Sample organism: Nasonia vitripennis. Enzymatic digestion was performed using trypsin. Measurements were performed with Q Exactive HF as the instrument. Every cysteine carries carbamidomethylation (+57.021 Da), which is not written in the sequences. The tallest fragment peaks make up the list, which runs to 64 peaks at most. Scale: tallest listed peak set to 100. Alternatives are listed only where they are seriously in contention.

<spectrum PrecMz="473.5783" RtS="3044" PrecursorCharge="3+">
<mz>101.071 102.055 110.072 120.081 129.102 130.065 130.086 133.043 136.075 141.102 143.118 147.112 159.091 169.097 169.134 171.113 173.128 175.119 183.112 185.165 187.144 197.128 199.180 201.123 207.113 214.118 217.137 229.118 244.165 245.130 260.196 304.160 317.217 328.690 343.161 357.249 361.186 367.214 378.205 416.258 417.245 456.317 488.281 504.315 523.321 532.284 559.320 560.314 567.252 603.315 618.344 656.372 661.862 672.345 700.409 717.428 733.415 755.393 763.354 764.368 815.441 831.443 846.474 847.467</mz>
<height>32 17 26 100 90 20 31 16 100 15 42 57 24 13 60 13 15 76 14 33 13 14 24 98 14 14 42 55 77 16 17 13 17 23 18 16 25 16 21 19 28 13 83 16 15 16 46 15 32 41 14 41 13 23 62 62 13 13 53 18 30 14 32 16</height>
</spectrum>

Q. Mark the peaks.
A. 175.119 = y1 +R; 304.160 = y2 +E; 417.245 = y3 +L; 488.281 = y4 +A; 559.320 = y5 +A; 656.372 = y6 +P; 328.690 = y6++; 763.354 = b6; 532.284 = internal FRLD; 102.055 = E immonium; 120.081 = F immonium; 133.043 = C(cam) immonium

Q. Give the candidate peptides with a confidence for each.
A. AFRLDCPAALER (99%)

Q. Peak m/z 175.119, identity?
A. m/z 175.119 is labelled y1, which refers to the last residue (R), charge 1+.

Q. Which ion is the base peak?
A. m/z 120.081 is due to F immonium, that is, the immonium ion of phenylalanine.